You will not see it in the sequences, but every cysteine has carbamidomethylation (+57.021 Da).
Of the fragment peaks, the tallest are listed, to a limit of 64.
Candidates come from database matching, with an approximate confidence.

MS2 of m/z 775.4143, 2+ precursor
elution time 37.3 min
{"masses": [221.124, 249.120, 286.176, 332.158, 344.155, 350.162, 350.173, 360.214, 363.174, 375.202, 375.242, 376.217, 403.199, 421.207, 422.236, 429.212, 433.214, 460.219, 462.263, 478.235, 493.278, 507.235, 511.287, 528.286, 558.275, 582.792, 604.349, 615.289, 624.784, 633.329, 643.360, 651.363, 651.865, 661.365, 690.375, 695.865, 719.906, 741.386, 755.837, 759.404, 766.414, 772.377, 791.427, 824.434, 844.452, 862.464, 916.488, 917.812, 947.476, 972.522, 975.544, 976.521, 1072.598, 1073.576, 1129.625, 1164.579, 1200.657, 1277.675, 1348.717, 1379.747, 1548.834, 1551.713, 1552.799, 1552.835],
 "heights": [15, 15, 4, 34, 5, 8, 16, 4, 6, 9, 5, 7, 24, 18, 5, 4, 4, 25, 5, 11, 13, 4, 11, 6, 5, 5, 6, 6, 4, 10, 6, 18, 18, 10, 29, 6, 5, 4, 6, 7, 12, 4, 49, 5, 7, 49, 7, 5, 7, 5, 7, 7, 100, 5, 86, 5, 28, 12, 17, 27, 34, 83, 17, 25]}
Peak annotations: 249.120 = b2; 286.176 = internal LAT; 332.158 = b3-H2O; 350.173 = b3; 375.242 = y3; 403.199 = b4-H2O; 421.207 = b4; 460.219 = b5-H2O; 478.235 = b5; 528.286 = y10-NH3^2; 651.363 = y13^2; 651.865 = y13^2 13C; 690.375 = y6; 741.386 = b8-H2O; 759.404 = b8; 766.414 = p-H2O^2; 791.427 = y7; 844.452 = y8-H2O; 862.464 = y8; 947.476 = b10; 975.544 = y9; 1072.598 = y10; 1129.625 = y11; 1200.657 = y12
Top candidate: TFTAGPLATSEVSLR 99%
Modified residues: none
Calculated monoisotopic mass: 1548.8148 Da
Error: -0.5 ppm
From protein: Ring hydroxylating dioxygenase, alpha-subunit (CCNA_03222, A0A0H3CB50)
Species: Caulobacter vibrioides

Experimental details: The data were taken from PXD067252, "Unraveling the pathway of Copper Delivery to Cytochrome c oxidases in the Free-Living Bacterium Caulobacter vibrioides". The material is from Caulobacter vibrioides NA1000. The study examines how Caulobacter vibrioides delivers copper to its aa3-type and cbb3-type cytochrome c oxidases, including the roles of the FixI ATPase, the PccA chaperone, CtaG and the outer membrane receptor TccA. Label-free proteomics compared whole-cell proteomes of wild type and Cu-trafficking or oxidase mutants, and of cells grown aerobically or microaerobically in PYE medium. The sample: strain: NA1000; material: whole cells. Enzyme used for proteolysis: trypsin. Instrument used: timsTOF Pro.